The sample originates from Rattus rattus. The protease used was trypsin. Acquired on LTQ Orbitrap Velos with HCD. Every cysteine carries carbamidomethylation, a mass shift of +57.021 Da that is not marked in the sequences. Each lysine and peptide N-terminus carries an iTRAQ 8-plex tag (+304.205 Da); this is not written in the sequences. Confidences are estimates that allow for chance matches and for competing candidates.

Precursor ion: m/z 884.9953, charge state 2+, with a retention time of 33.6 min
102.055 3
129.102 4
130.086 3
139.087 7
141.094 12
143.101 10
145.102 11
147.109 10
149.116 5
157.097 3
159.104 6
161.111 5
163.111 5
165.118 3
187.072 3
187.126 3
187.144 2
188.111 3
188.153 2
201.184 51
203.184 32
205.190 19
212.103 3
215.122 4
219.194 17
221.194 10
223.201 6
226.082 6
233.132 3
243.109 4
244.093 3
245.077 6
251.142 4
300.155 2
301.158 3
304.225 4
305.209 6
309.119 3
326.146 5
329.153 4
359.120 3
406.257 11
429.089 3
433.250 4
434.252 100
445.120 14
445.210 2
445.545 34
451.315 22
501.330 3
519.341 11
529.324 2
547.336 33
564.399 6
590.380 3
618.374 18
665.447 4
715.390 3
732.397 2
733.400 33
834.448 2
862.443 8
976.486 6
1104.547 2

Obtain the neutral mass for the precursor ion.
With 1.00728 as the proton mass, (m/z − 1.00728) × 2 = 1767.976 Da.

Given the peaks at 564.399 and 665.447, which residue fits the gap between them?
Gap of 101.048 observed, consistent with residue mass 101.048 for threonine (T).

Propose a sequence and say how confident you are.
ELADENQTLK
How sure: 99%

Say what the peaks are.
  434.252 b1
  547.336 b2
  733.400 b4
  451.315 y1
  618.374 b3
  519.341 a2
  406.257 a1
  862.443 b5
  564.399 y2
  305.209 intact tag
  976.486 b6
  226.082 internal EN-H2O
  245.077 internal DE
  243.109 internal NQ
  665.447 y3
  715.390 b4-H2O
  590.380 a3
  359.120 internal DEN
  187.072 internal AD
  102.055 immonium E
  244.093 internal EN
  300.155 internal LAD
  529.324 b2-H2O
  834.448 a5
  1104.547 b7

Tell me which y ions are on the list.
y1, y2 and y3.

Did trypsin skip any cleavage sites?
No, none.

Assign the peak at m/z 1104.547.
Ion b7 is the peak at m/z 1104.547: the first 7 residues (ELADENQ), charge 1+.